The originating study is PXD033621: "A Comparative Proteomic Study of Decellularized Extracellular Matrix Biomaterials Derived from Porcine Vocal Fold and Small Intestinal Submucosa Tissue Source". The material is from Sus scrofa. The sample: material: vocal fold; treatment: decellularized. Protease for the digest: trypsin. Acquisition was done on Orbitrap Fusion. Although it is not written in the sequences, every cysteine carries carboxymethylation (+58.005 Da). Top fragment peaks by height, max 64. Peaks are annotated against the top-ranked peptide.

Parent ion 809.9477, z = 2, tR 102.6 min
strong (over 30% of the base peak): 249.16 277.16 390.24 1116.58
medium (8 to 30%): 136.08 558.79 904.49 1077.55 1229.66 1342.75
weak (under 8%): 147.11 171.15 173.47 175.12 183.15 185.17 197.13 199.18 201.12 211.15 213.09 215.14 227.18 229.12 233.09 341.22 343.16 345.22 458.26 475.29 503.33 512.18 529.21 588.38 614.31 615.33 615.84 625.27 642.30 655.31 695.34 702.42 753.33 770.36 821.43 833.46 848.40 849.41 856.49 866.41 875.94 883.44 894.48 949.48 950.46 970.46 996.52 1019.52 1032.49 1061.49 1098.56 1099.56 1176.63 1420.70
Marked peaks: 147.11 (y1 +K), 475.29 (y4 +QLS), 588.38 (y5 +I), 702.42 (y6 +N), 833.46 (y7 +M), 904.49 (y8 +A), 1019.52 (y9 +D), 1116.58 (y10 +P), 558.79 (y10++), 1229.66 (y11 +L), 615.33 (y11++), 1342.75 (y12 +L), 277.16 (b2 +YI), 390.24 (b3 +L), 503.33 (b4 +L), 458.26 (y4-NH3), 1098.56 (y10-H2O), 1099.56 (y10-NH3), 249.16 (a2), 183.15 (int. LP-CO), 199.18 (int. IL-CO), 201.12 (int. LS), 211.15 (int. LP), 213.09 (int. PD), 227.18 (int. IL), 529.21 (int. PDAMN), 136.08 (immonium Y)
Call: YILLPDAMNIQLSK, probability 0.99
Mods: none; Elemental formula: C74H123N17O21S; Monoisotopic mass: 1617.8800 Da; Intensity explained: 75%; Bond coverage: 10 of 13; Stretches of unproven order: Y1-I2, Q11-S13